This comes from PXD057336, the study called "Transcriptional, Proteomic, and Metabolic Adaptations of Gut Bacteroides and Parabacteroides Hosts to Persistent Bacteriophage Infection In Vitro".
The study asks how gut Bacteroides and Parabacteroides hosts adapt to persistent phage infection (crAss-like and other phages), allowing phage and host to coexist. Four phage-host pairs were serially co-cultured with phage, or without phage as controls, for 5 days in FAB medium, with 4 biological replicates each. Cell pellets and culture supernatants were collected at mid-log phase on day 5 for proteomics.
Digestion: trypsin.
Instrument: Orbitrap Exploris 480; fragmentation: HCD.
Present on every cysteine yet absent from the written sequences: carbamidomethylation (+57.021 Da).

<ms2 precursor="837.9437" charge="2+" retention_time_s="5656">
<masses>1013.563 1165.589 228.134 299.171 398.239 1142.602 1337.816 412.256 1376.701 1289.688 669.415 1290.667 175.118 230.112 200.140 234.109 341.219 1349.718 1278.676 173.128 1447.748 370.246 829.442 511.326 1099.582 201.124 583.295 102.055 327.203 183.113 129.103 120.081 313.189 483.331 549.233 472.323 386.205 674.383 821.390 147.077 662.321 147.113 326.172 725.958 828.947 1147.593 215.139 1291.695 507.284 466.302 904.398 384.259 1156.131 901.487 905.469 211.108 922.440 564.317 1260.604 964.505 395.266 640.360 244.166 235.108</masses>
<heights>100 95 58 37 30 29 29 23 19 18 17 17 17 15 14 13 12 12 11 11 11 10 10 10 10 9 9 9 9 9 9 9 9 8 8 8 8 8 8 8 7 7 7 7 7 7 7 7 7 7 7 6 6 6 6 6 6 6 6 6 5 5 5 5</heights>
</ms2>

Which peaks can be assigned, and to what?
y1 +R (175.12); y4 +ALL (472.32); y6 +SD (674.38); y9 +PEL (1013.56); y9^2+ (507.28); y10 +E (1142.60); y11 +F (1289.69); y12 +S (1376.70); y13 +A (1447.75); b2 +IN (228.13); b3 +A (299.17); b4 +S (386.21); b6 +FE (662.32); y3-17 (384.26); b2-17 (211.11); a2 (200.14); parent-18^2+ (828.95); int(LS-28) (173.13); int(LS-18) (183.11); int(LS) (201.12); int(SF) (235.11); E immonium (102.06); F immonium (120.08); parent-18^2+ iso1 (829.44)

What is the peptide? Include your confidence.
INASFEPELSDALLR, good
Apparently also in the isolation window: GAVVALPYGVEGFATPK, charge 2, m/z 838.46; its peaks: y1 (147.11); y2 (244.17); b4 (327.20); b5 (398.24); b6 (511.33); y9 (905.47); y11 (1165.59); y12 (1278.68); y13 (1349.72)